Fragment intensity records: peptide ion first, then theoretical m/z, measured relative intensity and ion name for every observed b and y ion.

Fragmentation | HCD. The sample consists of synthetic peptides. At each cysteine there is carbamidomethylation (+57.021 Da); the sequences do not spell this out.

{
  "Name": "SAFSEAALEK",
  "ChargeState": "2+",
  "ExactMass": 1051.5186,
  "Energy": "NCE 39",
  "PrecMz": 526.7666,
  "mz_values": [147.113,159.076,276.155,306.145,389.239,460.277,531.314,660.356,747.388,894.457],
  "intensity_values": [330,620,380,80,500,370,430,330,1000,310],
  "ann": ["y1","b2","y2","b3","y3","y4","y5","y6","y7","y8"]
}

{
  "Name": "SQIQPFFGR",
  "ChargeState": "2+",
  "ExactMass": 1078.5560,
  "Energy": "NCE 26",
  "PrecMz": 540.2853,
  "mz_values": [216.098,232.140,312.169,329.182,379.209,432.740,457.241,526.277,623.330,751.389,864.473],
  "intensity_values": [720,40,30,220,30,20,70,30,1000,400,450],
  "ann": ["b2","y2","y5++","b3","y3","y7++","b4","y4","y5","y6","y7"]
}

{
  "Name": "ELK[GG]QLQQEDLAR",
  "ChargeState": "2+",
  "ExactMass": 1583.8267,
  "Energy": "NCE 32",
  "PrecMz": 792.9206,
  "mz_values": [175.119,246.156,359.240,474.267,485.272,603.310,613.330,671.857,726.414,728.399,731.368,859.427,972.511,1100.569,1342.707],
  "intensity_values": [220,140,280,190,370,240,30,190,30,200,550,770,1000,910,130],
  "ann": ["y1","y2","y3","y4","b3","y5","b4","y10++","b5","y11++","y6","y7","y8","y9","y10"]
}

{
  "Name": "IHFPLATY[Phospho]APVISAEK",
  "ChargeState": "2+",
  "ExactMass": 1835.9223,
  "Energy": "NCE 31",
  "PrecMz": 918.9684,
  "mz_values": [147.113,251.150,276.155,347.193,398.219,434.225,547.309,547.757,608.355,679.393,720.363,743.430,793.897,814.467,862.426,1057.497,1094.507,1158.544,1229.581,1290.628,1342.665,1439.718,1586.787],
  "intensity_values": [70,780,20,40,1000,170,120,20,20,70,90,240,210,80,60,60,80,130,170,20,60,560,120],
  "ann": ["y1","b2","y2","y3","b3","y4","y5","b9++","b5","b6","y13++","y7","y14++","y8","y15++","y9","b9","y10","y11","b11","y12","y13","y14"]
}

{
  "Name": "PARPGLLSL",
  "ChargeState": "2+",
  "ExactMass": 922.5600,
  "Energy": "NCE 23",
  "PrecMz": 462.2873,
  "mz_values": [132.102,169.097,219.134,296.682,325.198,332.218,353.224,396.740,479.272,592.357,599.376,705.441,755.477,792.473,826.515],
  "intensity_values": [220,30,880,60,180,70,410,920,20,360,130,1000,60,290,70],
  "ann": ["y1","b2","y2","b6++","b3","y3","b7++","b8++","b5","b6","y6","b7","y7","b8","y8"]
}

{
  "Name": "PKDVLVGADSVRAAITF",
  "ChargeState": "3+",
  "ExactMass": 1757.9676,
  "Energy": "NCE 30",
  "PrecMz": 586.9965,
  "mz_values": [166.086,226.155,267.134,326.705,341.182,380.218,440.250,448.248,553.334,619.349,652.403,654.867,678.393,690.386,709.424,746.928,777.462,780.461,797.452,864.494,895.488,979.521,1107.579,1379.764],
  "intensity_values": [1000,150,670,10,90,20,140,30,220,40,270,80,50,740,50,640,30,40,320,40,30,50,40,10],
  "ann": ["y1","b2","y2","b6++","b3","y3","b4","b9++","b5","b12++","b6","b13++","y6","b14++","b7","b15++","y7","b8","b16++","y8","b9","y9","y11","b14"]
}

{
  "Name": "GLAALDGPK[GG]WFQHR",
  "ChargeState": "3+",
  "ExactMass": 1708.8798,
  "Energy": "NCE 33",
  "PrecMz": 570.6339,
  "mz_values": [171.113,175.119,242.150,312.178,313.187,440.236,508.265,556.791,585.302,587.305,642.815,699.357,699.862,734.876,770.394,773.384,1015.522,1112.575,1169.596,1284.623],
  "intensity_values": [440,170,310,180,110,190,40,410,1000,330,510,360,240,270,360,450,70,80,110,100],
  "ann": ["b2","y1","b3","y2","b4","y3","y6++","y7++","y8++","y4","y9++","y10++","b12++","y11++","y12++","y5","y6","y7","y8","y9"]
}

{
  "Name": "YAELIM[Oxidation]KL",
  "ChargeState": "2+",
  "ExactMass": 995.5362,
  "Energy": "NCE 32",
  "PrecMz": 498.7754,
  "mz_values": [132.102,235.108,260.197,260.662,317.204,364.150,407.232,433.228,477.234,520.316,590.318,633.400,762.443,833.480],
  "intensity_values": [70,1000,490,20,20,430,810,20,110,490,30,390,610,470],
  "ann": ["y1","b2","y2","y4++","y5++","b3","y3","b7++","b4","y4","b5","y5","y6","y7"]
}

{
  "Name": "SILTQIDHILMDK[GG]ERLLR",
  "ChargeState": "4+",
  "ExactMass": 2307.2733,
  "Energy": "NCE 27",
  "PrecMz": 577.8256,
  "mz_values": [175.119,201.123,314.207,464.788,551.635,587.822,589.330,632.016,644.364,665.698,700.906,703.393,769.435,826.949,883.491,947.520],
  "intensity_values": [10,160,20,10,10,10,30,80,20,320,20,1000,30,60,40,40],
  "ann": ["y1","b2","b3","y6++","y12+++","y8++","y13+++","y14+++","y9++","y15+++","y10++","y16+++","y11++","y12++","y13++","y14++"]
}

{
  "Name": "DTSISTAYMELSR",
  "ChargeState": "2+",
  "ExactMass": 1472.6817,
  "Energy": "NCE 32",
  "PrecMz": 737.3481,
  "mz_values": [175.119,217.082,262.151,304.114,375.235,417.198,504.278,635.318,798.381,869.419,970.466,1057.498,1170.582,1257.614],
  "intensity_values": [100,110,70,110,100,20,80,170,380,280,340,1000,110,100],
  "ann": ["y1","b2","y2","b3","y3","b4","y4","y5","y6","y7","y8","y9","y10","y11"]
}

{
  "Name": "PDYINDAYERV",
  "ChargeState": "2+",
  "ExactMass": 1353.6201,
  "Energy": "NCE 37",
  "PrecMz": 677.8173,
  "mz_values": [213.087,274.187,376.150,403.230,489.234,566.293,637.330,752.357,866.400,979.484,1142.548,1257.575],
  "intensity_values": [1000,110,440,40,20,70,380,120,410,160,160,150],
  "ann": ["b2","y2","b3","y3","b4","y4","y5","y6","y7","y8","y9","y10"]
}

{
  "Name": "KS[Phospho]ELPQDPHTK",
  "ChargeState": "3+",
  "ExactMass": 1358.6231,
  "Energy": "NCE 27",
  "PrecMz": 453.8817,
  "mz_values": [147.113,241.640,248.160,296.101,299.153,318.144,382.173,385.219,411.709,425.143,439.686,468.251,482.272,538.227,556.742,597.299,616.271,635.280,725.358,822.410,878.366],
  "intensity_values": [60,790,120,30,40,50,40,170,360,60,20,30,1000,420,20,330,20,60,160,150,100],
  "ann": ["y1","y4++","y2","b2","y5++","b5++","b6++","y3","y7++","b3","b7++","y8++","y4","b4","b9++","y5","y10++","b5","y6","y7","b7"]
}